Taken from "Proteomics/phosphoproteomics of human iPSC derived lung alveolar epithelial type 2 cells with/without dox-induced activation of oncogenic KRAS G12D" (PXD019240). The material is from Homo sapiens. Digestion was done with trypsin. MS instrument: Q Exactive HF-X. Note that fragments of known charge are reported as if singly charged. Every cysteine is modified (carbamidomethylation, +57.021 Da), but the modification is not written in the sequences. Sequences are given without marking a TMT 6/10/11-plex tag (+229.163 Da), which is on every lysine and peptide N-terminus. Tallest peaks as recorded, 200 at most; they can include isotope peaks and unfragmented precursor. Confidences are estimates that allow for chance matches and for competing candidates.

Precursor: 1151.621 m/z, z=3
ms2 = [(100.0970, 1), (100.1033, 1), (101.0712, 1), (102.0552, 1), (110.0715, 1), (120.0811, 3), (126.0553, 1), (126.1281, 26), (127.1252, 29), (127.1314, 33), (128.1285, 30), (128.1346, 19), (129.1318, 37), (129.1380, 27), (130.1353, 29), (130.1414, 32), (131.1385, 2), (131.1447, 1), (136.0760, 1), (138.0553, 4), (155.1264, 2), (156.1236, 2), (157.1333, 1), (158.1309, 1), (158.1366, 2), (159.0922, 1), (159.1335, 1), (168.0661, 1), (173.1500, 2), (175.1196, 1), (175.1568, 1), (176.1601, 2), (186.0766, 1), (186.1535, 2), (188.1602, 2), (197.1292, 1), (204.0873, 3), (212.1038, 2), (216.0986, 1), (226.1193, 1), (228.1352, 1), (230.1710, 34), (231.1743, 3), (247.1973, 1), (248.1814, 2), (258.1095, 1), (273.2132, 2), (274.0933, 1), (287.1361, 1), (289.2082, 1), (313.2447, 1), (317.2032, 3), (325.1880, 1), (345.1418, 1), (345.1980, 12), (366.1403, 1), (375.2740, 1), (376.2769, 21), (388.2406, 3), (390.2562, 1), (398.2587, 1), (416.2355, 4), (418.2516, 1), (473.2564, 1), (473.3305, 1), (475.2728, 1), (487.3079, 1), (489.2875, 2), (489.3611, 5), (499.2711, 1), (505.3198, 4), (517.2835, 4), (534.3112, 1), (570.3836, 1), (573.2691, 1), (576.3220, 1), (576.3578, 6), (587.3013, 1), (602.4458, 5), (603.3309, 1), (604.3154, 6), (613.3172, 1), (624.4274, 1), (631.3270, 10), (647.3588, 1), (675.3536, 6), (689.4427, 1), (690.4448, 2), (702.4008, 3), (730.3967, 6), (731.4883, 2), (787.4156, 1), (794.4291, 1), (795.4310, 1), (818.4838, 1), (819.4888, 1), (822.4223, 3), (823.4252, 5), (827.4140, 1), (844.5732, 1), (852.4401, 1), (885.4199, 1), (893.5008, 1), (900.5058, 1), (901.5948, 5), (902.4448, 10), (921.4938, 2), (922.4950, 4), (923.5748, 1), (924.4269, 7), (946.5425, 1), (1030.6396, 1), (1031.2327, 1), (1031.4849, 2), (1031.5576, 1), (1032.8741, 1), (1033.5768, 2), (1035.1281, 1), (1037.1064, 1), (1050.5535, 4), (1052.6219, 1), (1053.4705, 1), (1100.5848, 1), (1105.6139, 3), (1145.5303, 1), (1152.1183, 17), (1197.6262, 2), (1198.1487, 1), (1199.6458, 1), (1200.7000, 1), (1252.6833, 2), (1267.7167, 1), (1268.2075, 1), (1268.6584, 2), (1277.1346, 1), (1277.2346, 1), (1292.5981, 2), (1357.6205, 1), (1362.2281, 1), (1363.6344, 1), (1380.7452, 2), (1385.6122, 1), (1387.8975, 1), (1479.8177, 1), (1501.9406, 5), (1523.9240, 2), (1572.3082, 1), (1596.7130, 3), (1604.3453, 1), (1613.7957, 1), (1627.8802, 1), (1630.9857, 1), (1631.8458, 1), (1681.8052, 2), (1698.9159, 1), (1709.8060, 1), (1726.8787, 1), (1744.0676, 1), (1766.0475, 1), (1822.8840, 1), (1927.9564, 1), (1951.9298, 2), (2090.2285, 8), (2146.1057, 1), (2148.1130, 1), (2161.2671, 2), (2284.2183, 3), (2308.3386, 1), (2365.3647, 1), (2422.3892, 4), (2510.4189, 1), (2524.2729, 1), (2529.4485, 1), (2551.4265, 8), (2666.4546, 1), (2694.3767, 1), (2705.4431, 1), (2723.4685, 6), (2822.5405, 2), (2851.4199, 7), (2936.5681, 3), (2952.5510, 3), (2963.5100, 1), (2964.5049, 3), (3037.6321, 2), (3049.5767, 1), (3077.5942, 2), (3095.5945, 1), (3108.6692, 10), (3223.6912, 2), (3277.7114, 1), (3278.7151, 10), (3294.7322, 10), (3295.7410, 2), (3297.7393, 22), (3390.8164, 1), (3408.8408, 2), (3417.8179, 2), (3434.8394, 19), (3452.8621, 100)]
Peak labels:
mz,ion
376.2769,y1 +K
489.3611,y2 +L
602.4458,y3 +L
731.4883,y4 +E
844.5732,y5 +L
901.5948,y6 +G
1030.6396,y7 +E
1387.8975,y8 +K
1501.9406,y9 +N
1766.0475,y11 +LE[+21.9819]
2090.2285,y14 +PNI
2161.2671,y15 +A
2308.3386,y16 +F
2365.3647,y17 +G
2422.3892,y18 +G
2551.4265,y19 +E
2666.4546,y20 +D
2723.4685,y21 +G
1362.2281,y21^2
2822.5405,y22 +V
2936.5681,y23 +N
3037.6321,y24 +T
3108.6692,y25 +A
345.1980,b1 +D
416.2355,b2 +A
517.2835,b3 +T
631.3270,b4 +N
730.3967,b5 +V
787.4156,b6 +G
902.4448,b7 +D
1031.4849,b8 +E
1145.5303,b10 +GG
1292.5981,b11 +F
1363.6344,b12 +A
1951.9298,b17
2851.4199,b23
2964.5049,b24 +L
3077.5942,b25 +L
1037.1064,y14-NH3^2
2705.4431,y21-H2O
499.2711,b3-H2O
613.3172,b4-H2O
885.4199,b7-NH3
317.2032,a1
388.2406,a2
489.2875,a3
603.3309,a4
702.4008,a5
3049.5767,a25
3452.8621,p
287.1361,int(ATN)
325.1880,int(PNI)
102.0552,immonium E
120.0811,immonium F
230.1710,cleaved tag
126.1281,reporter ion
127.1252,reporter ion
127.1314,reporter ion
128.1285,reporter ion
128.1346,reporter ion
129.1318,reporter ion
129.1380,reporter ion
130.1353,reporter ion
130.1414,reporter ion
131.1385,reporter ion
131.1447,reporter ion
231.1743,cleaved tag iso1
Top candidate: DATNVGDEGGFAPNILENKEGLELLK, carrying a sodium ion in place of a proton (+21.982 Da) at an undetermined site
ID confidence: strong
Alternatives: none
Organism: Homo sapiens; Observed mass: 3451.841 Da